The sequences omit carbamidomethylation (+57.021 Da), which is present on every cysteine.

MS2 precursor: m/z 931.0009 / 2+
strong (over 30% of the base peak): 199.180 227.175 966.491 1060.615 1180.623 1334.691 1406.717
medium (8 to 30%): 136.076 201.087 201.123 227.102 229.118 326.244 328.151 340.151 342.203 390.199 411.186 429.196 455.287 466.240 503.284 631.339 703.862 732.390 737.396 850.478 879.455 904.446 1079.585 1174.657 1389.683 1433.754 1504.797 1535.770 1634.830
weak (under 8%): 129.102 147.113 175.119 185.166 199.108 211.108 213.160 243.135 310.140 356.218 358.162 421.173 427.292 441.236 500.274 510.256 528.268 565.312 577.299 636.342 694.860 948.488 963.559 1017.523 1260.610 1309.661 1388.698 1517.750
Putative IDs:
1) IIVEPETLSFTQINEK: firm
PTMs: none; Mass error: -0.4 ppm; From protein: Subtilisin-like protease SBT1.7 (A0A3Q7FB69); Organism: Solanum lycopersicum; Neutral mass: 1859.987 Da; Residues the ladder does not order: N14-E15
Ion assignments: 129.102 -> y1-H2O | 147.113 -> y1 | 185.166 -> internal IV-CO | 199.108 -> internal EP-CO | 199.180 -> a2 | 201.123 -> internal LS | 213.160 -> internal IV | 227.102 -> internal EP | 227.175 -> b2 | 310.140 -> internal PET-H2O | 326.244 -> b3 | 328.151 -> internal PET | 342.203 -> internal IVE | 390.199 -> y3 | 427.292 -> a4 | 441.236 -> internal PETL | 455.287 -> b4 | 503.284 -> y4 | 631.339 -> y5 | 694.860 -> y12-H2O++ | 703.862 -> y12++ | 732.390 -> y6 | 879.455 -> y7 | 948.488 -> y8-H2O | 966.491 -> y8 | 1079.585 -> y9 | 1180.623 -> y10 | 1309.661 -> y11 | 1388.698 -> y12-H2O | 1389.683 -> y12-NH3 | 1406.717 -> y12 | 1517.750 -> y13-H2O | 1535.770 -> y13 | 1634.830 -> y14
Probably mixed in: EVEAVCNPIITAVYQR [z=2] - 175.119 -> y1 | 229.118 -> b2 | 358.162 -> b3 | 429.196 -> b4 | 466.240 -> y3 | 528.268 -> b5 | 565.312 -> y4 | 737.396 -> y6 | 850.478 -> y7 | 963.559 -> y8 | 1060.615 -> y9 | 1174.657 -> y10 | 1334.691 -> y11 | 1433.754 -> y12 | 1504.797 -> y13

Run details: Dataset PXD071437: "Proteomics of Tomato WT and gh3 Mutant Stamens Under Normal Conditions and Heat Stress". This one is from Solanum lycopersicum. The sample: strain: Micro-Tom; material: stamens from 10 mm floral buds. Digestion: trypsin. Acquisition was done on Q Exactive.